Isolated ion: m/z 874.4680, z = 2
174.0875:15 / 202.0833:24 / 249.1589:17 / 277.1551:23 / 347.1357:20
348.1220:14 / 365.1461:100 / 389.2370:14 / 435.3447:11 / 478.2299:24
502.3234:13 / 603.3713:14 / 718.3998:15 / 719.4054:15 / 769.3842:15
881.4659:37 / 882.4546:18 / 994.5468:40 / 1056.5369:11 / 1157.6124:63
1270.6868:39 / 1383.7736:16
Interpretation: NSYLLYLYDTLLEK (very strong, 99%)
Modifications: none
Theoretical neutral mass: 1746.9080 Da
Backbone bonds with an ion: 10 of 13
Measured neutral mass: 1746.921 Da
Order not shown by the fragments: N1-S2, L12-K14
Fragment assignments: [(389.24, "y3"), (502.32, "y4"), (603.37, "y5"), (718.40, "y6"), (881.47, "y7"), (994.55, "y8"), (1157.61, "y9"), (1270.69, "y10"), (1383.77, "y11"), (202.08, "b2"), (365.15, "b3"), (478.23, "b4"), (347.14, "b3-18"), (348.12, "b3-17"), (174.09, "a2"), (249.16, "int(YL-28)"), (277.16, "int(YL)")]

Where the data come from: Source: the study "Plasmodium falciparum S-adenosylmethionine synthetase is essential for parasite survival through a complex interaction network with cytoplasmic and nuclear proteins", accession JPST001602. Sample conditions: organism: Plasmodium falciparum; strain: NF54; extract: streptavidin pull-down of biotinylated proteins; method: nanoLC-MS/MS Orbitrap Exploris 480 DDA positive mode. The peptides result from digestion with trypsin. Ions fragmented via HCD.